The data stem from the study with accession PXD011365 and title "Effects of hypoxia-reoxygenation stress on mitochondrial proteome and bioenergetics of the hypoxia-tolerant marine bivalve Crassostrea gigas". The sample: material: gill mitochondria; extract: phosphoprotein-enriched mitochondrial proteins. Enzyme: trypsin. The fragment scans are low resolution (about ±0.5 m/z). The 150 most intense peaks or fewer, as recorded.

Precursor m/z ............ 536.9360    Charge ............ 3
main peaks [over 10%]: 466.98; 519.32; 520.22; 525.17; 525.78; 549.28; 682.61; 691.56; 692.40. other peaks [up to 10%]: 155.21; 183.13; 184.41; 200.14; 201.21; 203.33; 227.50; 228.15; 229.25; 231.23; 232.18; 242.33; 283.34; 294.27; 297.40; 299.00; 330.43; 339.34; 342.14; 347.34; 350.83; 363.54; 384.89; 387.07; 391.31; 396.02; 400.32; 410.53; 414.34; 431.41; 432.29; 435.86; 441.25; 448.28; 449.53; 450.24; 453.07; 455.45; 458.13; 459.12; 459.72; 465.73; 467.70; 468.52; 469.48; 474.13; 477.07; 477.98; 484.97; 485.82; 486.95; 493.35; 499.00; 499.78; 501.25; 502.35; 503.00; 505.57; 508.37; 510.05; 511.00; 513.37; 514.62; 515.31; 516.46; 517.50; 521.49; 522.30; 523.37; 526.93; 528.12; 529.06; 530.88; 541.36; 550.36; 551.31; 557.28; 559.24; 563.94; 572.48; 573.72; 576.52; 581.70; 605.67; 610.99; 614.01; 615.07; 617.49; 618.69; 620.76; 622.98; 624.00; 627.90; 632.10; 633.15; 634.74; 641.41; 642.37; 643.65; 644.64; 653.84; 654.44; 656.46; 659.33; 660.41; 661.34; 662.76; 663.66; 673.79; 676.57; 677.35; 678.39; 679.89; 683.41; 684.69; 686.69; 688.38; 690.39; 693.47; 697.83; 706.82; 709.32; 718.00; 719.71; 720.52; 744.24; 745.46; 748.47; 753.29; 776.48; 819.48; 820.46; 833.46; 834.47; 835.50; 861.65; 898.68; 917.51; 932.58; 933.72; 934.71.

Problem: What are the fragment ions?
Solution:
* 448.28 = y4
* 549.28 = y5
* 677.35 = y6
* 691.56 = y12^2
* 228.15 = b2
* 819.48 = b7
* 466.98 = b8^2
* 632.10 = b11^2
* 682.61 = y12-H2O^2
* 572.48 = b10-H2O^2
* 622.98 = b11-H2O^2
* 200.14 = a2
* 550.36 = y5 13C
* 678.39 = y6 13C
* 820.46 = b7 13C

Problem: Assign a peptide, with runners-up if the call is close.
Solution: NIGDKQYLQTTGDR (confidence 99%)

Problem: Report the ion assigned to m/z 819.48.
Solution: m/z 819.48 is labelled b7, which refers to the first 7 residues (NIGDKQY), charge 1+.

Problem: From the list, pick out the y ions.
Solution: y4, y5, y6 and y12.

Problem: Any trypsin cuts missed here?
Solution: 1, namely after K5.